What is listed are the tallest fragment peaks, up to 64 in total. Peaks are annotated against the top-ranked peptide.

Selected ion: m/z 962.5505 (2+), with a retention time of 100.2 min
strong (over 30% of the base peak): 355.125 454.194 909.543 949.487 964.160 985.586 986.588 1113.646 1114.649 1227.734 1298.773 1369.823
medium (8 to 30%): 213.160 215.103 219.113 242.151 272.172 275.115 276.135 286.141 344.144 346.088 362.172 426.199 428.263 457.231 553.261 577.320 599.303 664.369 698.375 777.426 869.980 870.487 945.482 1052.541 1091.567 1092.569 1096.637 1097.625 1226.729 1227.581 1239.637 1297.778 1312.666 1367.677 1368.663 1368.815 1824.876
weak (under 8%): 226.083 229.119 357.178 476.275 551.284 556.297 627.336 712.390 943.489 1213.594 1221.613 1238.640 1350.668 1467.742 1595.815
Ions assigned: 272.172 (y2), 428.263 (y4), 985.586 (y9), 1113.646 (y10), 1226.729 (y11), 1297.778 (y12), 1368.815 (y13), 213.160 (b2), 457.231 (b4), 556.297 (b5), 627.336 (b6), 698.375 (b7), 242.151 (internal-VAA), 286.141 (internal-DVA), 344.144 (internal-VED), 357.178 (internal-DVAA), 986.588 (y9 isotope)
Best hit: LVEDVAALQPSLFLGVPR, almost certain
Formula: C89H146N22O25 | Calculated mass: 1923.0829 Da | Error: +1.8 ppm | Intensity explained: 34% | Backbone bonds with an ion: 9 of 17 | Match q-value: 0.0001 | Observed mass: 1923.086 Da | Residues whose order the peaks leave open: L1-V2, E3-D4, P10-L14, G15-V16, P17-R18

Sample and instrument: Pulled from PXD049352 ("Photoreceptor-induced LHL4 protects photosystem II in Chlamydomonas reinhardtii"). Species sampled: Chlamydomonas reinhardtii. The proteins were cleaved with trypsin. Spectra were acquired on Orbitrap Exploris 480.